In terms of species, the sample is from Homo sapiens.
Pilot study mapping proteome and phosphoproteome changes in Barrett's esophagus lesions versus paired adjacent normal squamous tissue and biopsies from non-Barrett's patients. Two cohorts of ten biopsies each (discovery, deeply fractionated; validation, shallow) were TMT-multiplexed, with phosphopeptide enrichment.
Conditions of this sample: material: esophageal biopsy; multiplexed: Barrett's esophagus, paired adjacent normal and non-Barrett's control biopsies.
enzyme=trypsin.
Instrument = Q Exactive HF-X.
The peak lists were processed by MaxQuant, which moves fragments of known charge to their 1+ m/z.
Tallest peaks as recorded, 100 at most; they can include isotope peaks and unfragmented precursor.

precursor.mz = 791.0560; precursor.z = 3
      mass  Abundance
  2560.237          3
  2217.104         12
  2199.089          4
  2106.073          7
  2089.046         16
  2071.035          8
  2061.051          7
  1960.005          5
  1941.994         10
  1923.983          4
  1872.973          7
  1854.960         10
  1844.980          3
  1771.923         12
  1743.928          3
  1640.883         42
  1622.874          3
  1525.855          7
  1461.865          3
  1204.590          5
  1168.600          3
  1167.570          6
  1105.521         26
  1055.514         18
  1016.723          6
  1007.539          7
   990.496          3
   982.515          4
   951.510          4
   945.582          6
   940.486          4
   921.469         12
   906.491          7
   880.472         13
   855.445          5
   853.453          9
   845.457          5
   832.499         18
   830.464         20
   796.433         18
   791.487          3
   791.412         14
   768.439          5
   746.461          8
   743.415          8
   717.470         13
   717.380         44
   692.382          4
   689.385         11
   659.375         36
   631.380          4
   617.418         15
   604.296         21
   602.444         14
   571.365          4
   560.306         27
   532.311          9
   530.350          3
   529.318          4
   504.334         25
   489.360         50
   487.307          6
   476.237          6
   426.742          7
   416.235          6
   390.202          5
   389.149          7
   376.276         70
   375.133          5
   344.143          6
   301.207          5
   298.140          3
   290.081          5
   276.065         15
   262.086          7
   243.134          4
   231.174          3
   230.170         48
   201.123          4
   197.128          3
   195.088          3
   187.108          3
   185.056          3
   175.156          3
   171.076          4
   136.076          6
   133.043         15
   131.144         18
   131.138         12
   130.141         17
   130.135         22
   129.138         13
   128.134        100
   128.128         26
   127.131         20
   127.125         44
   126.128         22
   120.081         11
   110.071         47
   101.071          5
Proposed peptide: (+229.16)-MDAGIIC(+57.02)DVC(+57.02)TC(+57.02)ELQK(+229.16)
Confidence: 99%
Molecular formula: C92[13C]8H169N23[15N]2O32S4 | Theoretical neutral mass: 2370.1457 Da | Matched intensity: 51% | Backbone bonds with an ion: 13 of 15 | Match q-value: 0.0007 | Organism: Homo sapiens | Precursor neutral mass: 2370.146 Da | Order taken from the database: M1-D2, A3-G4
Matched peaks: 376.276 = y1+ | 504.334 = y2+ | 617.418 = y3+ | 746.461 = y4+ | 906.491 = y5+ | 1007.539 = y6+ | 1167.570 = y7+ | 476.237 = b2+ | 604.296 = b4+ | 717.380 = b5+ | 830.464 = b6+ | 990.496 = b7+ | 1105.521 = b8+ | 1204.590 = b9+ | 487.307 = y2-NH3+ | 689.385 = a5+ | 375.133 = internal-C(+57.02)DV | 389.149 = internal-IC(+57.02)D | 101.071 = imm(Q) | 133.043 = imm(C(cam)) | 230.170 = cleaved tag | 126.128 = tag reporter | 127.125 = tag reporter | 127.131 = tag reporter | 128.128 = tag reporter | 128.134 = tag reporter | 129.138 = tag reporter | 130.135 = tag reporter | 130.141 = tag reporter | 131.138 = tag reporter | 131.144 = tag reporter | 231.174 = cleaved tag M+1